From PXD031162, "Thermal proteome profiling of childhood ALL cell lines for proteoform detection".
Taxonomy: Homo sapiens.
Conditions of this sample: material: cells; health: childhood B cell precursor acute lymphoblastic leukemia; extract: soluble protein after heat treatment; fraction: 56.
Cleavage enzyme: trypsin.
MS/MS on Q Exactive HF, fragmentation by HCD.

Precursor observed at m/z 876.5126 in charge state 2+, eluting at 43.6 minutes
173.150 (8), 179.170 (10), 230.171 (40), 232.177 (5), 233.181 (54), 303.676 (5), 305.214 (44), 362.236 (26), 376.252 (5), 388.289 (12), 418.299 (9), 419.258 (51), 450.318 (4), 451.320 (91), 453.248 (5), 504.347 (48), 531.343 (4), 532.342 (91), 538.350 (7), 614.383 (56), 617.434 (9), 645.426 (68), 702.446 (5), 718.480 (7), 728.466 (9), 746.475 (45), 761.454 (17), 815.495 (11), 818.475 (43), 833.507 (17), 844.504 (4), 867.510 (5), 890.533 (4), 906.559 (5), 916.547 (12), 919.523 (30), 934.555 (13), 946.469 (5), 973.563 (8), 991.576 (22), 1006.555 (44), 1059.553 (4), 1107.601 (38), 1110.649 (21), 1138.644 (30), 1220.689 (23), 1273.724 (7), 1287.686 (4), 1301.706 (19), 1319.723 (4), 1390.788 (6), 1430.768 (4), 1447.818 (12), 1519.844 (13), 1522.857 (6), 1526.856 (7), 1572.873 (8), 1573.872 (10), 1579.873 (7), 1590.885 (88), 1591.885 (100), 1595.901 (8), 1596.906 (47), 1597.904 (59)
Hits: {"(+304.21)-GGILTSTGFYK(+304.21)": 0.99}
Modified residues: a TMTpro tag on the N-terminus and a TMTpro tag on K11
Molecular formula: C69[13C]14H132N14[15N]4O22
Explained intensity: 61%
Cleavages seen: 10 of 10
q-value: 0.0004
From protein: AT-rich interactive domain-containing protein 2 (ARID2, Q68CP9)
Taxon: Homo sapiens
Precursor neutral mass: 1751.011 Da
Residues the ladder does not order: none
Annotation: y1 = 451.320; y2 = 614.383; y3 = 761.454; y4 = 818.475; y5 = 919.523; y6 = 1006.555; y7 = 1107.601; y8 = 1220.689; y10 = 1390.788; b1 = 362.236; b2 = 419.258; b3 = 532.342; b4 = 645.426; b5 = 746.475; b6 = 833.507; b7 = 934.555; b8 = 991.576; b9 = 1138.644; b10 = 1301.706; b5-H2O = 728.466; b6-H2O = 815.495; b7-H2O = 916.547; b8-H2O = 973.563; a3 = 504.347; a4 = 617.434; a5 = 718.480; a7 = 906.559; a9 = 1110.649; p-H2O++ = 867.510; cleaved tag = 305.214